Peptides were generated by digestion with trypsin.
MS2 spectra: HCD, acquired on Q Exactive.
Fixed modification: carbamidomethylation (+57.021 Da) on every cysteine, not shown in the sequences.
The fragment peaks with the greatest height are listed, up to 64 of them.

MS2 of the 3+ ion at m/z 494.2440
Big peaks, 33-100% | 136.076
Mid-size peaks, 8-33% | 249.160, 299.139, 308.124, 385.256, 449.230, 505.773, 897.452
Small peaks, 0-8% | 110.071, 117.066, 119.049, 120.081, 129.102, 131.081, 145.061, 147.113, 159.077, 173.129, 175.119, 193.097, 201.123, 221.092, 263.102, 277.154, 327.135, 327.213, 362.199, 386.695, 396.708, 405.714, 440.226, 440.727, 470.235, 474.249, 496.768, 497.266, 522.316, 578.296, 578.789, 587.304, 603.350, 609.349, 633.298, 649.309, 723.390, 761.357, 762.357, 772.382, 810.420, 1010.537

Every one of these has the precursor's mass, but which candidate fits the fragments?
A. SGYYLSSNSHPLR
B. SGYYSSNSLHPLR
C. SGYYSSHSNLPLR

It is A, SGYYLSSNSHPLR. b and y ions matched: 15 for A, 8 for B and 7 for C.

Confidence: near certain
Peak annotations: {"imm(Y)": 136.076, "y3": 385.256, "y8++": 449.230, "y8": 897.452, "y9++": 505.773, "internal YL-CO": 249.160, "b3": 308.124, "internal YY-CO": 299.139, "y10++": 587.304, "y1": 175.119, "y7": 810.420, "imm(H)": 110.071, "y7++": 405.714, "internal YL": 277.154, "y5": 609.349, "y4": 522.316, "y6": 723.390, "b2": 145.061, "internal GY-CO": 193.097, "y9": 1010.537, "internal YY": 327.135, "y8-H2O++": 440.226, "a2": 117.066, "y10-NH3++": 578.789, "internal LS": 201.123, "y6++": 362.199, "internal LS-CO": 173.129, "y9-H2O++ isotope": 497.266, "y10-H2O++": 578.296, "y9-H2O++": 496.768, "y7-H2O++": 396.708, "internal GY": 221.092}